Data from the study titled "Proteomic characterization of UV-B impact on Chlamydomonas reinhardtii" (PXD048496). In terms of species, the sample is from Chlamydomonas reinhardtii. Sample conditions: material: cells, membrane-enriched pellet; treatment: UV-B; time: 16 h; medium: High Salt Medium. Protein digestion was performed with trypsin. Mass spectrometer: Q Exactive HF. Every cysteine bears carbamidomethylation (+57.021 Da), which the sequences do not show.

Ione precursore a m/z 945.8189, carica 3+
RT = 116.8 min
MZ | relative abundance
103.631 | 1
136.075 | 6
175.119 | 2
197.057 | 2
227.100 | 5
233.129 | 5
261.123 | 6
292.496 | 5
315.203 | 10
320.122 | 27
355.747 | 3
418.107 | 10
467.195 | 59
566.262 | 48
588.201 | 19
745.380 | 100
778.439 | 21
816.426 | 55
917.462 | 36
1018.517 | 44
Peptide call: [+27.9949]-GAYFVVLPEVTGVAESGLTTAPGSSIER
Match confidence: long shot, 35%
Peak labels: 745.380 = y_7, 467.195 = b_4, 816.426 = y_8, 566.262 = b_5, 1018.517 = y_10, 917.462 = y_9, 320.122 = b_3, 136.075 = Imm-Y, 175.119 = y_1